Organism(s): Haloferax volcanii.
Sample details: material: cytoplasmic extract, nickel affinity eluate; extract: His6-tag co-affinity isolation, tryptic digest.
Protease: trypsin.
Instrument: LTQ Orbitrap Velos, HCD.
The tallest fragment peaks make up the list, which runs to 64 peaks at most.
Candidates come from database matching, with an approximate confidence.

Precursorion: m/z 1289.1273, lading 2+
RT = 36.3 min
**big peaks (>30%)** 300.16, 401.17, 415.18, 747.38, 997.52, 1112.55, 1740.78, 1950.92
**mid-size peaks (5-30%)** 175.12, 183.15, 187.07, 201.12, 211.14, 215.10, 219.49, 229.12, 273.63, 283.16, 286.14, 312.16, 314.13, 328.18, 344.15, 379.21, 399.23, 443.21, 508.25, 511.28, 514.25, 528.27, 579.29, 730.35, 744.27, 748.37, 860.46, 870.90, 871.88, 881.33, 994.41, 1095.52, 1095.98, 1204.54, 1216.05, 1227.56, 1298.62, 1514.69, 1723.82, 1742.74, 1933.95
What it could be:
1) VDIDALPIPESEADDHLPAAEGFR (confidence 99%)
Modified residues: none
Molecular formula: C113H173N29O40
Monoisotopic mass: 2576.2395 Da
Backbone bonds with an ion: 17 of 23
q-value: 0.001
Measured neutral mass: 2576.240 Da
Order not shown by the fragments: V1-D2, P7-I8, P9-E10, S11-E12, P18-A19, G22-F23
Fragment ions:
m/z 175.12: y1 +R
m/z 379.21: y3 +GF
m/z 508.25: y4 +E
m/z 579.29: y5 +A
m/z 747.38: y7 +PA
m/z 860.46: y8 +L
m/z 997.52: y9 +H
m/z 1112.55: y10 +D
m/z 1227.56: y11 +D
m/z 1298.62: y12 +A
m/z 1514.69: y14 +SE
m/z 1740.78: y16 +PE
m/z 870.90: y16 2+
m/z 1950.92: y18 +PI
m/z 215.10: b2 +VD
m/z 328.18: b3 +I
m/z 443.21: b4 +D
m/z 514.25: b5 +A
m/z 730.35: y7-NH3
m/z 1095.52: y10-NH3
m/z 183.15: int(LP-CO)
m/z 187.07: int(DA)
m/z 201.12: int(DI-CO)
m/z 211.14: int(LP)
m/z 229.12: int(DI)
m/z 300.16: int(IDA)
m/z 344.15: int(DID)
m/z 415.18: int(DIDA)